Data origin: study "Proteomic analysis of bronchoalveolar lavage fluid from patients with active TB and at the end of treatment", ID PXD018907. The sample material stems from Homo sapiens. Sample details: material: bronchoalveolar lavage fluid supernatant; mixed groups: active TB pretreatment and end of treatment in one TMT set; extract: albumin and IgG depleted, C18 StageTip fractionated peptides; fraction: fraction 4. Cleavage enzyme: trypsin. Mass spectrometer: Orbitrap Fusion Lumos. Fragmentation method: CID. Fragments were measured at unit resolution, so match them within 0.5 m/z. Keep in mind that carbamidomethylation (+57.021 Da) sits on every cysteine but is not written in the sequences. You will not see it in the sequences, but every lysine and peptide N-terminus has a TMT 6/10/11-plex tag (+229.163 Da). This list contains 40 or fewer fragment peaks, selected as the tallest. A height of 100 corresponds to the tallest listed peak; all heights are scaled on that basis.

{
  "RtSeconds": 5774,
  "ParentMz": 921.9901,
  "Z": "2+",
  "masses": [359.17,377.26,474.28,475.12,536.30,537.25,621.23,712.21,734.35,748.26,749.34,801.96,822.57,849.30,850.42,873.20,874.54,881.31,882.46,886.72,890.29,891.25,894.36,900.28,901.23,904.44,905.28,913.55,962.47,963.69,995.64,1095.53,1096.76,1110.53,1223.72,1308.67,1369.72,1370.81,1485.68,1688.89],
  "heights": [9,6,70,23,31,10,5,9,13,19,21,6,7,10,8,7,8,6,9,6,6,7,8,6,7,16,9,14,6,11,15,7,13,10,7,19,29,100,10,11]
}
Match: EN(deam)FLFLTPDCK (near certain)
Mods: deamidation on N2 | Theoretical neutral mass: 1841.9639 Da | Precursor error: +0.9 ppm | Protein match: Kininogen-1 (KNG1, P01042) | Location: 209-219 | Taxon: Homo sapiens | Stretches of unproven order: P8-D9, C10-K11
Annotation: 359.17 b1, 474.28 b2, 475.12 b2 iso1, 536.30 y2, 537.25 y2 iso1, 621.23 b3, 734.35 b4, 748.26 y4, 849.30 y5, 881.31 b5, 962.47 y6, 1095.53 b7, 1369.72 y9